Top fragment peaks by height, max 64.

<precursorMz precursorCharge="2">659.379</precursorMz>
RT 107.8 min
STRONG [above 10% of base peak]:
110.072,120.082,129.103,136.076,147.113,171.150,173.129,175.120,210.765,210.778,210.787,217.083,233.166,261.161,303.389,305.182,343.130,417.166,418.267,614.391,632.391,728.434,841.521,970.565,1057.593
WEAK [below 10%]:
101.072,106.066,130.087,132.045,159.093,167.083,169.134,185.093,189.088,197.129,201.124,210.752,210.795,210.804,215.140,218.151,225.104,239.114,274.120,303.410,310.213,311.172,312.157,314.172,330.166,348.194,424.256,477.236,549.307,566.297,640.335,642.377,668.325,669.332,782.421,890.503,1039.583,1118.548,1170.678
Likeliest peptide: FLSEINPVLSAK
Estimated confidence: firm
Other candidates: nothing close
Formula: C61H100N14O18; Matched intensity: 60%; Backbone bonds with an ion: 10 of 11; Order not shown by the fragments: P7-V8
Annotated peaks: F immonium at 120.08 | a2 at 233.17 | y10 at 1057.59 | y7 at 728.43 | y6 at 614.39 | b2 at 261.16 | y8 at 841.52 | y1-H2O at 129.10 | y3 at 305.18 | SE internal at 217.08 | y9 at 970.57 | y4 at 418.27 | y1 at 147.11 | y2 at 218.15 | PV internal at 197.13 | y2-NH3 at 201.12 | LSE internal at 330.17 | SE-CO internal at 189.09 | PV-CO internal at 169.13 | y1-NH3 at 130.09 | y10-H2O at 1039.58 | INPV internal at 424.26 | PVL internal at 310.21 | y11 at 1170.68 | b3 at 348.19 | NPV internal at 311.17 | LSE-H2O internal at 312.16 | b4 at 477.24

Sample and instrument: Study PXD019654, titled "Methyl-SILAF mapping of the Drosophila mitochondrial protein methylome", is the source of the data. Origin (species): Drosophila melanogaster. Protein cleavage by trypsin. MS/MS fragmentation: HCD.